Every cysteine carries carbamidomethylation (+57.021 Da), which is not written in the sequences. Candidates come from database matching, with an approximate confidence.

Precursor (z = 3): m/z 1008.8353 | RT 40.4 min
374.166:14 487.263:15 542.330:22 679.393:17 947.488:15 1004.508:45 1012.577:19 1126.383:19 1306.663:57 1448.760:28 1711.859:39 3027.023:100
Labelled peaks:
y(6)	542.330
y(7) +H	679.393
y(10) +AVY	1012.577
y(12) +MY	1306.663
y(14) +AA	1448.760
y(18)^2	947.488
b(4)	374.166
b(5) +I	487.263
Interpretation: ATSNICTAQALLANM[Oxidation]AAMYAVYHGPAGLK (0.85); alternatively something unlisted (0.15)
Formula: C131H210N36O40S3
Calculated monoisotopic mass: 3023.4667 Da
Precursor mass error: +5.7 ppm
Intensity explained: 48%
Bonds covered: 8 of 28
Observed mass: 3023.484 Da
Residues the ladder does not order: A1-N4, C6-L11, L12-M15, M18-Y19, A20-Y22, G24-K29

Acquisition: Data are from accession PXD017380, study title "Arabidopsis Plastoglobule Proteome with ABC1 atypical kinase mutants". Material from Arabidopsis thaliana was analysed. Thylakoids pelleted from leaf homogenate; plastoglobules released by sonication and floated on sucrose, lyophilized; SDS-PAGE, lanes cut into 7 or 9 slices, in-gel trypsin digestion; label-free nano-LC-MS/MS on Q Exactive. Recorded for this sample: strain: Col-0; time: 2.5 weeks growth; medium: soil, 16 hour photoperiod. The digest was prepared with trypsin. Data were collected on Q Exactive.